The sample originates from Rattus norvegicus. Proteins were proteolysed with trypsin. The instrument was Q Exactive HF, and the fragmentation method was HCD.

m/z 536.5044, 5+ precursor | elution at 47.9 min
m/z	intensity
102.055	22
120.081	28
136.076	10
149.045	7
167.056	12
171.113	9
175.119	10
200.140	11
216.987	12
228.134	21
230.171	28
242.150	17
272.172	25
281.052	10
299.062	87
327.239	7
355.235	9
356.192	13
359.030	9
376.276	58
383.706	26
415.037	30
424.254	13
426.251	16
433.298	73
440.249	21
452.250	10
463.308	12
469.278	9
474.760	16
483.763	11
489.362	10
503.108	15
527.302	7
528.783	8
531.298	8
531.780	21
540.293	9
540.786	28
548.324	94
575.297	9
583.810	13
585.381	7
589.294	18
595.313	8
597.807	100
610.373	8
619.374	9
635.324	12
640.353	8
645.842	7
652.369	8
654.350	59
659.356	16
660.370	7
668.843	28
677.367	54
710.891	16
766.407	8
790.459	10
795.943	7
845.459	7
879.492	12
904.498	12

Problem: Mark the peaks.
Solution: y1 at 376.276, y2 at 433.298, y3 at 548.324, y4 at 677.367, y5 at 790.459, y6 at 904.498, b2 at 424.254, b4 at 652.369, b5 at 766.407, b5(2+) at 383.706, b6 at 879.492, b6(2+) at 440.249, b7(2+) at 483.763, b8(2+) at 540.786, b9(2+) at 597.807, b10(2+) at 654.350, b11(2+) at 710.891, b13(2+) at 795.943, y3-17 at 531.298, y4-18 at 659.356, b7-18(2+) at 474.760, b8-18(2+) at 531.780, b9-17(2+) at 589.294, b10-17(2+) at 645.842, internal IG at 171.113, internal NI-28 at 200.140, internal NI at 228.134, internal IGA at 242.150, internal LIGA at 355.235, internal GAIN at 356.192, imm. E at 102.055, whole tag at 230.171

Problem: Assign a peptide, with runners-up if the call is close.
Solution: {"[TMT6plex]-GHLDNISNNLLIGAINIEN[Deamidated]GK[TMT6plex]": "secure"}

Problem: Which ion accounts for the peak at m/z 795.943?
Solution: mz=795.943; ion=b13(2+); description=the first 13 residues (GHLDNISNNLLIG), charge 2+

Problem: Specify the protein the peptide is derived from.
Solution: Aconitate hydratase, mitochondrial (Aco2, Q9ER34), residues 608 to 628.